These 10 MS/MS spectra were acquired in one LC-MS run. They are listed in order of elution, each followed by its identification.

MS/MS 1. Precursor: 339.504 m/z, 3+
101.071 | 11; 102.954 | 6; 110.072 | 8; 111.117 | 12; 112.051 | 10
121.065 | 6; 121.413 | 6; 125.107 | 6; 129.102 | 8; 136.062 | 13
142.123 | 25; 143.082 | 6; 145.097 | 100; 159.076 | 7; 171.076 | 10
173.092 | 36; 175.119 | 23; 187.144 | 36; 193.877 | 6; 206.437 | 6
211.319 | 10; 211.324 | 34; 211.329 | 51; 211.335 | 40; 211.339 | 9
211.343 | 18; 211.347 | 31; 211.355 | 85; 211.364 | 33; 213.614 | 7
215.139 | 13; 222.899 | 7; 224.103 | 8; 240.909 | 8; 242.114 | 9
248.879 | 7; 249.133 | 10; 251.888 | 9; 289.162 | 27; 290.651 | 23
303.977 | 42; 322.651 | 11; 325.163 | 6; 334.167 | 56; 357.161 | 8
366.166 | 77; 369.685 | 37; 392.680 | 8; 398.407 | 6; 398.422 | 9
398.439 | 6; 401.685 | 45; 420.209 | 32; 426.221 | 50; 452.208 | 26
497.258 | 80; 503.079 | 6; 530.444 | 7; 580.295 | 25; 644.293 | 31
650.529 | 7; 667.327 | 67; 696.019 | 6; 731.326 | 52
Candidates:
1. ITASM[+15.9949]AHNR (prob. 99%)
Identified fragments: 110.072 [imm(H)] | 175.119 [y1] | 187.144 [a2] | 213.614 [y3^2] | 215.139 [b2] | 249.133 [y4^2] | 289.162 [y2] | 290.651 [y5-64^2] | 322.651 [y5^2] | 334.167 [y6-64^2] | 357.161 [y6-18^2] | 366.166 [y6^2] | 369.685 [y7-64^2] | 392.680 [y7-18^2] | 401.685 [y7^2] | 420.209 [y8-64^2] | 426.221 [y3] | 452.208 [y8^2] | 497.258 [y4] | 580.295 [y5-64] | 644.293 [y5] | 667.327 [y6-64] | 731.326 [y6]

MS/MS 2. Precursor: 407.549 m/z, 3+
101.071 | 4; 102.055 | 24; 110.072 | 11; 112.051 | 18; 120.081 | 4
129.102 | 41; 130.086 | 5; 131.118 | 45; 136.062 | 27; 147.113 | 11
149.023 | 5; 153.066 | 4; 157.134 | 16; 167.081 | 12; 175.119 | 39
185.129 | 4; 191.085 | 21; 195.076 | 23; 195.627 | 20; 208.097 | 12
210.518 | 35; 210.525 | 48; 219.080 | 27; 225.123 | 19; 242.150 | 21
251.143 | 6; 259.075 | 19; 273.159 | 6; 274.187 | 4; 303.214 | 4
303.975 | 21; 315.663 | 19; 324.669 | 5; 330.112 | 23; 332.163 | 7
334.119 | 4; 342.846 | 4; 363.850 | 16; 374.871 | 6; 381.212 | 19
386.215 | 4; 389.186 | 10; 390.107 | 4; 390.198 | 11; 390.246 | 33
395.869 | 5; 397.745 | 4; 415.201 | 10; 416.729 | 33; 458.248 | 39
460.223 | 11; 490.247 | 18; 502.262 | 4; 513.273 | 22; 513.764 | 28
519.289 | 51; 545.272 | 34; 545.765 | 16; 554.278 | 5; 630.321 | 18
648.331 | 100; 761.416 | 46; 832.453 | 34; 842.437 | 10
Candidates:
1. LQM[+15.9949]AIEESKR (prob. 99%)
Identified fragments: 101.071 [imm(Q)] | 102.055 [imm(E)] | 157.134 [internal-AI-28] | 175.119 [y1] | 185.129 [internal-AI] | 191.085 [internal-M[+15.9949]A-28] | 195.627 [y3^2] | 219.080 [internal-M[+15.9949]A] | 225.123 [b2-17] | 242.150 [b2] | 251.143 [y4-18^2] | 303.214 [y2] | 315.663 [y5-18^2] | 324.669 [y5^2] | 332.163 [internal-M[+15.9949]AI] | 381.212 [y6^2] | 386.215 [p-64^3] | 389.186 [b3] | 390.246 [y3] | 416.729 [y7^2] | 458.248 [y8-64^2] | 460.223 [b4] | 490.247 [y8^2] | 502.262 [y4-17] | 519.289 [y4] | 545.272 [y9-18^2] | 545.765 [y9-17^2] | 554.278 [y9^2] | 630.321 [y5-18] | 648.331 [y5] | 761.416 [y6] | 832.453 [y7]

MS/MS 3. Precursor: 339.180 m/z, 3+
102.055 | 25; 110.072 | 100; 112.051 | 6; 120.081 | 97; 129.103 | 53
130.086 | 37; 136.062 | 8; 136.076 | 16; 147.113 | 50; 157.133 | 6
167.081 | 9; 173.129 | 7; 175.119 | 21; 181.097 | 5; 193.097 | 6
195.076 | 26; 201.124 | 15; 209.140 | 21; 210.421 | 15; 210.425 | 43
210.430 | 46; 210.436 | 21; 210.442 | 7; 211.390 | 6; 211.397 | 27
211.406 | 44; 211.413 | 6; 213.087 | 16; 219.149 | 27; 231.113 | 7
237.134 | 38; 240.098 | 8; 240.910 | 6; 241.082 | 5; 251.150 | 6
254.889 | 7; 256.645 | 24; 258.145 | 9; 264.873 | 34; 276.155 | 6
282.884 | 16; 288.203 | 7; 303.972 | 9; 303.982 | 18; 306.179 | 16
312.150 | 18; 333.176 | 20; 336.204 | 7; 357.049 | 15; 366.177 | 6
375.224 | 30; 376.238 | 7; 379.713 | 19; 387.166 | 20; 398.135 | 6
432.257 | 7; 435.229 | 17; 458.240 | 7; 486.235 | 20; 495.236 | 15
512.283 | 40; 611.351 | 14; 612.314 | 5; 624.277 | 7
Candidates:
1. QEFVHVEK (prob. 99%)
Identified fragments: 102.055 [imm(E)] | 110.072 [imm(H)] | 120.081 [imm(F)] | 129.103 [y1-18] | 130.086 [y1-17] | 147.113 [y1] | 209.140 [internal-VH-28] | 237.134 [internal-VH] | 240.098 [b2-18] | 241.082 [b2-17] | 256.645 [y4^2] | 258.145 [y2-18] | 276.155 [y2] | 306.179 [y5^2] | 312.150 [b5-18^2] | 333.176 [p-18^3] | 336.204 [internal-VHV] | 366.177 [internal-HVE] | 375.224 [y3] | 379.713 [y6^2] | 387.166 [b3-18] | 435.229 [y7-18^2] | 486.235 [b4-18] | 512.283 [y4] | 611.351 [y5] | 624.277 [b5-17]

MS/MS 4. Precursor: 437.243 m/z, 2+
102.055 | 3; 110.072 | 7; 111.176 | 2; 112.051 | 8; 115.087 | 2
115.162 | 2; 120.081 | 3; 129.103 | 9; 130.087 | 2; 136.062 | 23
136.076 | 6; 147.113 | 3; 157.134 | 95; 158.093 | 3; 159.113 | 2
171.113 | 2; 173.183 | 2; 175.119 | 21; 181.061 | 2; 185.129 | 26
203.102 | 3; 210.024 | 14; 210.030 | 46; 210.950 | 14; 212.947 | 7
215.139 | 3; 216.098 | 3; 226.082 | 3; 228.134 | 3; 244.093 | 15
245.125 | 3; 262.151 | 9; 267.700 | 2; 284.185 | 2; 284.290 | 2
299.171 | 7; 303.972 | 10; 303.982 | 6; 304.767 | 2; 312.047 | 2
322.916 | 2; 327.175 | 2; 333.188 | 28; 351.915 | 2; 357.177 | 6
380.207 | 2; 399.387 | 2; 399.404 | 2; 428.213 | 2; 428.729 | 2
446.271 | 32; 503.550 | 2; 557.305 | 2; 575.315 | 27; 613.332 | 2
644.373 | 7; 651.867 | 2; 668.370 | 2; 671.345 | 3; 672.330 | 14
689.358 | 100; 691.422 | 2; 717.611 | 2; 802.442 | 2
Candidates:
1. ALNELASR (prob. 99%)
Identified fragments: 102.055 [imm(E)] | 157.134 [a2] | 158.093 [y1-17] | 175.119 [y1] | 185.129 [b2] | 216.098 [internal-NE-28] | 226.082 [internal-NE-18] | 228.134 [internal-LN] | 244.093 [internal-NE] | 245.125 [y2-17] | 262.151 [y2] | 299.171 [b3] | 333.188 [y3] | 357.177 [internal-LNE] | 428.213 [b4] | 428.729 [p-17^2] | 446.271 [y4] | 557.305 [y5-18] | 575.315 [y5] | 671.345 [y6-18] | 672.330 [y6-17] | 689.358 [y6] | 802.442 [y7]

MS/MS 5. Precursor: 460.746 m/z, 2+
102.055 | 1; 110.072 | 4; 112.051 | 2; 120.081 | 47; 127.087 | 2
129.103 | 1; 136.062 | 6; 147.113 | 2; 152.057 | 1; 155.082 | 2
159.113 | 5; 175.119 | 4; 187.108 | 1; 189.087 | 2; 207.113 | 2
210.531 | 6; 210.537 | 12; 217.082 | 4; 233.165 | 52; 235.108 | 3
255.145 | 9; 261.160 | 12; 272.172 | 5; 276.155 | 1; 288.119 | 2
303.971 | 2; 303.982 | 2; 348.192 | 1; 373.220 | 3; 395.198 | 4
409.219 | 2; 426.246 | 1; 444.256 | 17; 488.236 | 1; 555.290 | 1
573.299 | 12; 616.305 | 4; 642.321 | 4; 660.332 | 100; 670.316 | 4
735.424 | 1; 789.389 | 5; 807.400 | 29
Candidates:
1. IFSEATPR (prob. 99%)
Identified fragments: 102.055 [imm(E)] | 120.081 [imm(F)] | 175.119 [y1] | 189.087 [internal-SE-28] | 207.113 [internal-FS-28] | 217.082 [internal-SE] | 233.165 [a2] | 235.108 [internal-FS] | 255.145 [y2-17] | 261.160 [b2] | 272.172 [y2] | 288.119 [internal-SEA] | 348.192 [b3] | 373.220 [y3] | 395.198 [y7-18^2] | 426.246 [y4-18] | 444.256 [y4] | 555.290 [y5-18] | 573.299 [y5] | 642.321 [y6-18] | 660.332 [y6] | 789.389 [y7-18] | 807.400 [y7]

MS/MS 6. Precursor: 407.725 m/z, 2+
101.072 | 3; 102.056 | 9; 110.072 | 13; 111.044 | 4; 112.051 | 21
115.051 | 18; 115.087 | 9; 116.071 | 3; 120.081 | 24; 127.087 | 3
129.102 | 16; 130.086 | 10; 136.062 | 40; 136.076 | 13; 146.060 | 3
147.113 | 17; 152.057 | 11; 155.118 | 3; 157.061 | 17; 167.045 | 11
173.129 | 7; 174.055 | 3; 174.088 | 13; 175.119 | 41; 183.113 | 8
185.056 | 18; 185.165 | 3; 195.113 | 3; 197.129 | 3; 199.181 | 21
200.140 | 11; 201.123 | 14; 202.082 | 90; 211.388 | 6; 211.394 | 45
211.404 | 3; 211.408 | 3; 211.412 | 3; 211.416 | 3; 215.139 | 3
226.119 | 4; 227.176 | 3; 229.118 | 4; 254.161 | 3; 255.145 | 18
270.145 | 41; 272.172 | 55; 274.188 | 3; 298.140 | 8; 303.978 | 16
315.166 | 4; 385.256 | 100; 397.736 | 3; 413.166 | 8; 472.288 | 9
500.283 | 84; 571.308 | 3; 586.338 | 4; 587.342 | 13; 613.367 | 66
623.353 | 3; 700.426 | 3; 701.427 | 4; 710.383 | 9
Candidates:
1. SNIDIPR (prob. 99%)
Identified fragments: 174.088 [a2] | 175.119 [y1] | 185.056 [b2-17] | 201.123 [internal-ID-28] | 202.082 [b2] | 229.118 [internal-ID] | 254.161 [y2-18] | 255.145 [y2-17] | 272.172 [y2] | 298.140 [b3-17] | 315.166 [b3] | 385.256 [y3] | 413.166 [b4-17] | 500.283 [y4] | 613.367 [y5] | 710.383 [y6-17]

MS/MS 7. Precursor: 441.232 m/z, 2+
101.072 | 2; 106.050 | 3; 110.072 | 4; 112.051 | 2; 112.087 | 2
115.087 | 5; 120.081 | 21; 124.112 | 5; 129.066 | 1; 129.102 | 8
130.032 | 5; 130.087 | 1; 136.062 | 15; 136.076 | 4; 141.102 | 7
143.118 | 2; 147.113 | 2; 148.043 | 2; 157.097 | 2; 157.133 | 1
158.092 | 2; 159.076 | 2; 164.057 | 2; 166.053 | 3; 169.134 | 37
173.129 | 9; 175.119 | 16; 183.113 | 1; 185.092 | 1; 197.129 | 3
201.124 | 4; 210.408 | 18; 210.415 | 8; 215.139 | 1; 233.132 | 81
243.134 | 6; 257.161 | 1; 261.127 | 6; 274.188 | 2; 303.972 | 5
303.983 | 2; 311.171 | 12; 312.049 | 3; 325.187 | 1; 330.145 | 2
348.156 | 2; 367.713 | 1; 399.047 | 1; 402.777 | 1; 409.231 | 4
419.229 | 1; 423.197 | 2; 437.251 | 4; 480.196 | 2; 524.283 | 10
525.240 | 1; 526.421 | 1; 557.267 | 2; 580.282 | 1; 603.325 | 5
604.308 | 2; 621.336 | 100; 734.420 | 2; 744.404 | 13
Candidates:
1. M[+15.9949]LPSYVR (prob. 99%)
Identified fragments: 112.087 [imm(R-17)] | 136.076 [imm(Y)] | 157.097 [internal-PS-28] | 158.092 [y1-17] | 175.119 [y1] | 185.092 [internal-PS] | 197.129 [b2-64] | 233.132 [a2] | 257.161 [y2-17] | 261.127 [b2] | 274.188 [y2] | 311.171 [y5^2] | 330.145 [internal-PSY-18] | 348.156 [internal-PSY] | 367.713 [y6^2] | 409.231 [p-64^2] | 437.251 [y3] | 524.283 [y4] | 603.325 [y5-18] | 604.308 [y5-17] | 621.336 [y5] | 734.420 [y6]

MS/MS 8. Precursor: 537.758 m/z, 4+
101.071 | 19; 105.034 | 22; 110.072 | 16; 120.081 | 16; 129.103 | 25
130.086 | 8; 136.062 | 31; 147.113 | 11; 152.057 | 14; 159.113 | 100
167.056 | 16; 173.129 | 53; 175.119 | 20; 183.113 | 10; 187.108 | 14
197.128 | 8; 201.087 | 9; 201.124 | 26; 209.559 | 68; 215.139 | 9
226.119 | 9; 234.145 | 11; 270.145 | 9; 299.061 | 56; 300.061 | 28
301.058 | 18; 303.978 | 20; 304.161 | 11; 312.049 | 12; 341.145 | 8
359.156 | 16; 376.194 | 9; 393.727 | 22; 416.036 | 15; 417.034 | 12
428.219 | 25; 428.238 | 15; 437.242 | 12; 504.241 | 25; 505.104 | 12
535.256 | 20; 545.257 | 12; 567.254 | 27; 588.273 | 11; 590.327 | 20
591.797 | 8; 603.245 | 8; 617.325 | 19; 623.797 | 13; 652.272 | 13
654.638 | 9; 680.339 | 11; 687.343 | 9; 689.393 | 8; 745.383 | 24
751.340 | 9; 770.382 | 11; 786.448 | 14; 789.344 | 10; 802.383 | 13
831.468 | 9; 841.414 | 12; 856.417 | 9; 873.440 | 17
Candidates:
1. SVDKDPM[+15.9949]LLSGTHVM[+15.9949]EGSGR (prob. 90%)
Identified fragments: 110.072 [imm(H)] | 159.113 [a2] | 175.119 [y1] | 187.108 [b2] | 359.156 [internal-DKD] | 376.194 [y4] | 535.256 [y15^3] | 545.257 [b5] | 567.254 [y11^2] | 588.273 [y6-64] | 591.797 [y12-64^2] | 623.797 [y12^2] | 652.272 [y6] | 654.638 [y18^3] | 680.339 [y13^2] | 687.343 [y7-64] | 751.340 [y7] | 770.382 [y15-64^2] | 789.344 [b7] | 802.383 [y15^2]

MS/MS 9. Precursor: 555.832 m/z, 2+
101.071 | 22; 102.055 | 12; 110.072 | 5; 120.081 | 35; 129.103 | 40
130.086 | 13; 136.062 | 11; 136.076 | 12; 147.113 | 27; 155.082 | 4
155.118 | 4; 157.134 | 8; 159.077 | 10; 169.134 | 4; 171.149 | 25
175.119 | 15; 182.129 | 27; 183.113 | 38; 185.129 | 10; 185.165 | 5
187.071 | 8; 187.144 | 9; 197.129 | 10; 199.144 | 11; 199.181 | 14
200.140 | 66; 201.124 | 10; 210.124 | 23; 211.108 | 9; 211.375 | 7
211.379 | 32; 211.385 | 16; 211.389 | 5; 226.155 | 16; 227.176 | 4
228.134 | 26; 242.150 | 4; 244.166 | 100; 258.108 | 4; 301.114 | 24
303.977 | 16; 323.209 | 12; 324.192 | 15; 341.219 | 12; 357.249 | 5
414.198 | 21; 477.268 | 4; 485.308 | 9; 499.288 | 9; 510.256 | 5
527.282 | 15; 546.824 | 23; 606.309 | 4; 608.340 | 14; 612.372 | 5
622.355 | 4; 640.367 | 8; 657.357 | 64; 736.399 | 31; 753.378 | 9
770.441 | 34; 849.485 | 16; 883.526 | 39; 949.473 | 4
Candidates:
1. QVLLGDQIPK (prob. 99%)
Identified fragments: 101.071 [a1] | 129.103 [y1-18] | 130.086 [y1-17] | 147.113 [y1] | 199.181 [internal-LL-28] | 200.140 [a2] | 210.124 [b2-18] | 211.108 [b2-17] | 226.155 [y2-18] | 227.176 [internal-LL] | 228.134 [b2] | 242.150 [internal-QI] | 244.166 [y2] | 301.114 [internal-GDQ] | 323.209 [b3-18] | 324.192 [b3-17] | 341.219 [b3] | 357.249 [y3] | 414.198 [internal-LGDQ] | 485.308 [y4] | 546.824 [p-18^2] | 608.340 [b6-18] | 657.357 [y6] | 736.399 [b7-18] | 770.441 [y7] | 849.485 [b8-18] | 883.526 [y8]

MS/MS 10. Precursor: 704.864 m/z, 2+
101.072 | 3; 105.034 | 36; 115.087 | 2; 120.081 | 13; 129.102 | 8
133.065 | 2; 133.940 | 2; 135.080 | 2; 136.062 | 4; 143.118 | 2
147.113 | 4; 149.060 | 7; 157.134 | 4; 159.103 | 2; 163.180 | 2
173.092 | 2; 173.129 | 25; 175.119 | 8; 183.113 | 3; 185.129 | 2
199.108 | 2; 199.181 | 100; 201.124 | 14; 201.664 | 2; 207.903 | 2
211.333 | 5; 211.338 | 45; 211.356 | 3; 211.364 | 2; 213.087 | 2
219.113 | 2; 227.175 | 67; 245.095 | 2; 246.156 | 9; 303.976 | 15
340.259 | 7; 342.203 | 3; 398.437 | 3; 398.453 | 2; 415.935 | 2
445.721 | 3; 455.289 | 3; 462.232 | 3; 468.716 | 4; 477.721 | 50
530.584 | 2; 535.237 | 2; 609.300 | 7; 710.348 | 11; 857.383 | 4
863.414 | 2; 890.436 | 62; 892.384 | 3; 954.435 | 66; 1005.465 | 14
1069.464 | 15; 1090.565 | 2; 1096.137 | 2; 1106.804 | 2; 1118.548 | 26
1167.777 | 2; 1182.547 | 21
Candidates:
1. IILDPM[+15.9949]TFSEAR (prob. 99%)
Identified fragments: 120.081 [imm(F)] | 175.119 [y1] | 199.181 [a2] | 213.087 [internal-DP] | 227.175 [b2] | 245.095 [internal-PM[+15.9949]] | 246.156 [y2] | 340.259 [b3] | 342.203 [internal-ILD] | 445.721 [y8-64^2] | 455.289 [b4] | 462.232 [y4] | 468.716 [y8-18^2] | 477.721 [y8^2] | 535.237 [y9^2] | 609.300 [y5] | 710.348 [y6] | 857.383 [y7] | 890.436 [y8-64] | 954.435 [y8] | 1005.465 [y9-64] | 1069.464 [y9] | 1118.548 [y10-64] | 1182.547 [y10]

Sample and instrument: The biological material was derived from Mus musculus. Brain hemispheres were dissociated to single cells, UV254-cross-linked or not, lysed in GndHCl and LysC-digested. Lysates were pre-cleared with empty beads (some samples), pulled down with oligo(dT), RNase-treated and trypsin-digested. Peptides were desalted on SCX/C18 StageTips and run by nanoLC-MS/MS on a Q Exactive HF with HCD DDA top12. Proteins were cut into peptides with trypsin. The data were collected using HCD fragmentation.